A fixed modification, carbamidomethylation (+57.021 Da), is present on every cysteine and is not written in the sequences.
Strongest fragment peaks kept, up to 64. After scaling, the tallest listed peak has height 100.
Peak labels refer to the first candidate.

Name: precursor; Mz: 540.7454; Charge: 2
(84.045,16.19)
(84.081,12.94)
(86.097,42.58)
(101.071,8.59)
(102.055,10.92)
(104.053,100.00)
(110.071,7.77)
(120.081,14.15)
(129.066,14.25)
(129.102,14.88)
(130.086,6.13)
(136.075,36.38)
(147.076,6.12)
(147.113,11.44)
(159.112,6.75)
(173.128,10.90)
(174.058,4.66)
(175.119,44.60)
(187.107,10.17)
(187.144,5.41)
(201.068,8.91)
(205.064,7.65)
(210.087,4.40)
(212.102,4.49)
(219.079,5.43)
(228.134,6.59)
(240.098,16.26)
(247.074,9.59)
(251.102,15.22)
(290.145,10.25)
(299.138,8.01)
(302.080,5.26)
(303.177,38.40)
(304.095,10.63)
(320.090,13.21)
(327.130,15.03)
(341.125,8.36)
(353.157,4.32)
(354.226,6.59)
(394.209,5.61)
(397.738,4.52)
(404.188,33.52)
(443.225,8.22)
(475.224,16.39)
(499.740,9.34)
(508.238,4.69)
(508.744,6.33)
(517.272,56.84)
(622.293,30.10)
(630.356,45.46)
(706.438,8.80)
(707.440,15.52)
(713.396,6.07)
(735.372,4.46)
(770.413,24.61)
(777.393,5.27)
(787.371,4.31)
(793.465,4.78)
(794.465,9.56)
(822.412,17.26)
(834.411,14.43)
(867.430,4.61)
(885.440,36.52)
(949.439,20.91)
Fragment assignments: 175.119 (y1) | 290.145 (y2) | 404.188 (y3) | 517.272 (y4) | 630.356 (y5) | 777.393 (y6) | 834.411 (y7) | 949.439 (y8) | 475.224 (y8++) | 247.074 (b2) | 304.095 (b3) | 713.396 (y6-CH4SO) | 770.413 (y7-CH4SO) | 885.440 (y8-CH4SO) | 443.225 (y8-CH4SO++) | 219.079 (a2) | 508.744 (parent-CH4SO++) | 205.064 (internal GM[Oxidation]) | 228.134 (internal LN) | 320.090 (internal N[Deamidated]GM[Oxidation]) | 86.097 (immonium L/I) | 104.053 (immonium M)
Interpretation: MN[Deamidated]GM[Oxidation]LLNDR
Certainty: 99%
Next best: n/a
PTMs: deamidation on N2 and oxidation on M4
Calculated mass: 1079.4740 Da
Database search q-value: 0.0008
Precursor neutral mass: 1079.476 Da
Residues whose order the peaks leave open: none

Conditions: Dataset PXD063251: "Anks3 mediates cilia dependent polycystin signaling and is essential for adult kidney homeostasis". The sample originates from Mus musculus. Recorded for this sample: strain: Pkd1 flox/flox; Pax8rtTA; TetOCre; material: primary kidney cell culture; extract: anti-Anks3 immunoprecipitate, 75 kDa gel band. The proteins underwent trypsin digestion. Instrument for these spectra: Q Exactive Plus.